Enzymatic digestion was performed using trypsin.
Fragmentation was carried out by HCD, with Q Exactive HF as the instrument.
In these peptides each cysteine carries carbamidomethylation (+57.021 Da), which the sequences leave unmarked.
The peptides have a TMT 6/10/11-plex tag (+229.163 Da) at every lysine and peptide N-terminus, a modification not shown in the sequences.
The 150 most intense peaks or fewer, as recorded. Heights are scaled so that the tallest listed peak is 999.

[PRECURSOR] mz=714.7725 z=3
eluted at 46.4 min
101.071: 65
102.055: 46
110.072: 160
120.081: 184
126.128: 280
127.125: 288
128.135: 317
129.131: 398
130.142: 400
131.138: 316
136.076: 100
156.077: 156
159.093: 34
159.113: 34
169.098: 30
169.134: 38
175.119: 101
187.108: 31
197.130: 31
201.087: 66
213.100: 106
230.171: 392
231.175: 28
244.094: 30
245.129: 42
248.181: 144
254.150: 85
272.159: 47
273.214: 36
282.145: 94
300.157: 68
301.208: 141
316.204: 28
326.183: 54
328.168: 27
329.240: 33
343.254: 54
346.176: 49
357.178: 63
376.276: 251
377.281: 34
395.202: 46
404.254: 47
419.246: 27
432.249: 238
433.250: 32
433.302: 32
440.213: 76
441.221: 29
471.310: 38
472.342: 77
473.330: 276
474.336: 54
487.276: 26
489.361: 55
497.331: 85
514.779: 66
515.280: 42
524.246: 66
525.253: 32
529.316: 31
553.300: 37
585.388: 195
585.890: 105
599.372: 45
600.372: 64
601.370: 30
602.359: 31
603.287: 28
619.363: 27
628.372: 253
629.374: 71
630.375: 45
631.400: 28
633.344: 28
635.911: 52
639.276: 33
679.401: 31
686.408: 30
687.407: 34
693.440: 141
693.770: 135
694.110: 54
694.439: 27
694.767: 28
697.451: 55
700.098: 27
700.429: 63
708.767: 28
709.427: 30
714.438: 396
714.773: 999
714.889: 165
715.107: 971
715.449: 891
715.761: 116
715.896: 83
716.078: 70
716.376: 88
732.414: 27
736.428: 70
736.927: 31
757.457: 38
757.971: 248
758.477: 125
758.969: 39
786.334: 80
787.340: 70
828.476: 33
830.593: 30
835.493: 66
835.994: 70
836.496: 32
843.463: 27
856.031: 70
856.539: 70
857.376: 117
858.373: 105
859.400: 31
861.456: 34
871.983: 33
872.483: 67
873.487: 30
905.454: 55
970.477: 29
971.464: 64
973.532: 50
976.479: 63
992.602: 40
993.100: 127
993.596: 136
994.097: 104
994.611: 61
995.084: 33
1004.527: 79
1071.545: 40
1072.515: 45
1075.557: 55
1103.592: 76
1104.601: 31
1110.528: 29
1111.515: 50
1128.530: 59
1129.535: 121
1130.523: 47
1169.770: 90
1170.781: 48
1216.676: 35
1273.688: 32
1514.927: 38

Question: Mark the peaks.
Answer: [(102.055, "immonium E"), (120.081, "immonium F"), (126.128, "tag reporter"), (127.125, "tag reporter"), (128.135, "tag reporter"), (129.131, "tag reporter"), (130.142, "tag reporter"), (131.138, "tag reporter"), (230.171, "tag ion"), (231.175, "tag ion M+1"), (273.214, "a1"), (301.208, "b1"), (328.168, "int. MPV"), (346.176, "int. PFT"), (376.276, "y1"), (377.281, "y1 M+1"), (404.254, "a2"), (432.249, "b2"), (433.250, "b2 M+1"), (472.342, "y4^2+"), (473.330, "y2"), (474.336, "y2 M+1"), (585.388, "y6^2+"), (585.890, "y6^2+ M+1"), (600.372, "a4"), (601.370, "a4 M+1"), (628.372, "b4"), (629.374, "b4 M+1"), (630.375, "b4 M+2"), (635.911, "y7^2+"), (697.451, "int. PELK"), (708.767, "p-18^3+"), (714.773, "p^3+"), (715.107, "p^3+ M+1"), (757.971, "y9^2+"), (758.477, "y9^2+ M+1"), (830.593, "y3"), (835.493, "b11^2+"), (835.994, "b11^2+ M+1"), (836.496, "b11^2+ M+2"), (856.031, "y11^2+"), (856.539, "y11^2+ M+1"), (872.483, "b6"), (873.487, "b6 M+1"), (973.532, "b7"), (1169.770, "y6"), (1170.781, "y6 M+1"), (1514.927, "y9")]

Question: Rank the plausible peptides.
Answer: AMPVPFTPELKPK [99%]

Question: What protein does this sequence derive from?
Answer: High mobility group nucleosome-binding domain-containing protein 5 (Hmgn5, B4F777), residues 23 to 35 (shared; other genes: 2).

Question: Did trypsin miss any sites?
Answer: Missed sites: 0.

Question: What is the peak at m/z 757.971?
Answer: m/z 757.971: y9^2+, the last 9 residues (PFTPELKPK), charge 2+.